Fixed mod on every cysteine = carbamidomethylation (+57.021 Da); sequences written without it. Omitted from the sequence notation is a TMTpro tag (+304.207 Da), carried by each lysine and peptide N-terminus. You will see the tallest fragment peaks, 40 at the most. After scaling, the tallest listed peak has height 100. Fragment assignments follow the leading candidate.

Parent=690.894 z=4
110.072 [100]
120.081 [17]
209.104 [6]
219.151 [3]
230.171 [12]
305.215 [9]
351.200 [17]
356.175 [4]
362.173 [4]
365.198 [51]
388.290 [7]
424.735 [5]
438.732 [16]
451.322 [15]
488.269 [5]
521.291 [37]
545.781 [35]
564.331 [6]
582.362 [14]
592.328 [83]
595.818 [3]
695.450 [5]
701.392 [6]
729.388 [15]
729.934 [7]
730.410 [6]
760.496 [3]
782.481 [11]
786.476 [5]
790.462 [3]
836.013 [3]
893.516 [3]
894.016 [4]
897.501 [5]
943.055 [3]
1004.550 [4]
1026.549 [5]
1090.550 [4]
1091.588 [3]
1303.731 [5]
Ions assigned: 110.072 Imm-H, 120.081 Imm-F, 209.104 int(AH), 305.215 cleaved tag, 356.175 int(AHF), 362.173 int(FVD), 365.198 b4++, 438.732 b5++, 451.322 y1+, 488.269 b6++, 521.291 b2+, 545.781 b7++, 564.331 a3+, 582.362 y2+, 592.328 b3+, 695.450 y3+, 701.392 a4+, 729.388 b4+, 729.934 y7++, 760.496 int(DVIK), 782.481 y4+, 786.476 y8++, 790.462 int(IKED), 836.013 y9++, 893.516 y10++, 894.016 y10++ iso1, 897.501 y5+, 943.055 y11++, 1026.549 y6+, 1090.550 b7+
Peptide call: TDAHFVDVIKEDSLMK - confident, 99%
PTMs: only the fixed ones; Bond coverage: 14 of 15; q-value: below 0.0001; Protein: Adenylate cyclase type 9 (Adcy9, P51830); Taxon: Mus musculus

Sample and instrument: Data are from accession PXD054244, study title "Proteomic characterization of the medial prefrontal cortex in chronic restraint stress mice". Taxon: Mus musculus. Protease for the digest: trypsin. Source instrument: Orbitrap Fusion Lumos.